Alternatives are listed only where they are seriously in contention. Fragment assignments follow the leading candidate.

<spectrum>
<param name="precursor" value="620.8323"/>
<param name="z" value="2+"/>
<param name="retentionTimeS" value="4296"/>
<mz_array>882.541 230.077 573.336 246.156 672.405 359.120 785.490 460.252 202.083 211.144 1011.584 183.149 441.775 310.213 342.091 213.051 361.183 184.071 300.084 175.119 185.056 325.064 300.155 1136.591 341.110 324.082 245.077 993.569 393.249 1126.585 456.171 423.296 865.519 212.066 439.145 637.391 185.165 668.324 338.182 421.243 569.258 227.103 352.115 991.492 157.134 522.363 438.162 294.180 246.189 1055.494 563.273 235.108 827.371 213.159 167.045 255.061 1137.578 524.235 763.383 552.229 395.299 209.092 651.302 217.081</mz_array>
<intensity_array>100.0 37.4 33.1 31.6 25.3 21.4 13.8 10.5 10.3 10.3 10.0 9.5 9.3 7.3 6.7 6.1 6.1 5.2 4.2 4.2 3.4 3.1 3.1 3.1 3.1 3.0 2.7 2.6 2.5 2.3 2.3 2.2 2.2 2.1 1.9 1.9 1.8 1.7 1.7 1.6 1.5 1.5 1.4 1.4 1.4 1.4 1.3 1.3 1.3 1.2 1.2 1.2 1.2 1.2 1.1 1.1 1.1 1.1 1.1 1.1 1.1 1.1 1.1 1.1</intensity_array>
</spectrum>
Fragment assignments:
175.119 → y1 +R
246.156 → y2 +A
361.183 → y3 +D
460.252 → y4 +V
573.336 → y5 +I
672.405 → y6 +V
785.490 → y7 +L
393.249 → y7++
882.541 → y8 +P
441.775 → y8++
1011.584 → y9 +E
230.077 → b2 +ND
359.120 → b3 +E
456.171 → b4 +P
569.258 → b5 +L
668.324 → b6 +V
865.519 → y8-NH3
993.569 → y9-H2O
212.066 → b2-H2O
213.051 → b2-NH3
341.110 → b3-H2O
342.091 → b3-NH3
438.162 → b4-H2O
439.145 → b4-NH3
552.229 → b5-NH3
651.302 → b6-NH3
202.083 → a2
183.149 → int(PL-CO)
185.165 → int(LV-CO)
209.092 → int(EP-H2O)
211.144 → int(PL)
213.159 → int(LV)
217.081 → int(DE-CO)
227.103 → int(EP)
245.077 → int(DE)
310.213 → int(PLV)
423.296 → int(PLVI)
522.363 → int(PLVIV)
637.391 → int(PLVIVD)
Call: NDEPLVIVDAR (very high)
PTMs: none | Precursor error: +3.3 ppm | Matched intensity: 89% | Protein match: Ig-like domain-containing protein (RvY_01489-1, A0A1D1UK11) | Species: Ramazzottius varieornatus | Order not shown by the fragments: N1-D2

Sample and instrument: The study covers Ramazzottius varieornatus and Hypsibius exemplaris. Conditions of this sample: material: storage cells; treatment: starved 48 h. Protein cleavage by trypsin. Instrument: Orbitrap Exploris 480; fragmentation: HCD.